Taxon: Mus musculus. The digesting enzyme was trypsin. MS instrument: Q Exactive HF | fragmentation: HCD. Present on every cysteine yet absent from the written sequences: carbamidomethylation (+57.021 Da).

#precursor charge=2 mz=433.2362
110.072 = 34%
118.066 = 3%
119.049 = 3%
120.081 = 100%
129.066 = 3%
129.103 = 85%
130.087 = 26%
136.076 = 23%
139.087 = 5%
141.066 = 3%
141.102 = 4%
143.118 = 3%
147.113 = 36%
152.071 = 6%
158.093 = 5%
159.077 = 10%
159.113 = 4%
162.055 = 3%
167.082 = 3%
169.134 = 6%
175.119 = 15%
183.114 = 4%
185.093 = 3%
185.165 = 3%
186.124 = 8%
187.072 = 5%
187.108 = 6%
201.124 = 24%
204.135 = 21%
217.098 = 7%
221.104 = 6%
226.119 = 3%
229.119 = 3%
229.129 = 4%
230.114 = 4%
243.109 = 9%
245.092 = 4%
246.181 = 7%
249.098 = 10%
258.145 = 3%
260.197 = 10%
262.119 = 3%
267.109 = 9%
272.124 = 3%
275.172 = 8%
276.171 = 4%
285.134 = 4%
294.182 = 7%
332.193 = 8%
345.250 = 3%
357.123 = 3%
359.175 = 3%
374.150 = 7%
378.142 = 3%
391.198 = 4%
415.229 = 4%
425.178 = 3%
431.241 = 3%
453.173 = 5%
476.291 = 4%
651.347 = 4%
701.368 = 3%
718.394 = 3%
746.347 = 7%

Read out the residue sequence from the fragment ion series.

With a charge of 2+, the precursor at m/z 433.2362 amounts to 864.458 Da as a neutral molecule.

The y series goes from the C-terminus, and its starting value is water plus a proton (19.018):
y1 147.113: +128.095 = K
y2 246.181: +99.068 = V
y3 345.250: +99.069 = V
y4 476.291: +131.041 = M
y6 718.394: +242.103 = a gap consistent with N + Q
The whole peptide (MH+) lies 147.07 above the last y ion, matching F

That gives F[242.103 Da]MVVK; these steps do not settle the rest.

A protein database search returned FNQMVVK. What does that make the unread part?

NQ weighs 242.102, for the gap of 242.103.
Its calculated mass is 864.453 Da, and the precursor gives 864.458.

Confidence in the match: 99%
Marked peaks: 120.081 imm F, 129.103 y(1)-H2O, 130.087 y(1)-NH3, 147.113 y(1), 245.092 b(2)-NH3, 246.181 y(2), 262.119 b(2), 345.250 y(3), 359.175 QMV internal, 374.150 NQM internal, 476.291 y(4), 701.368 y(6)-NH3, 718.394 y(6)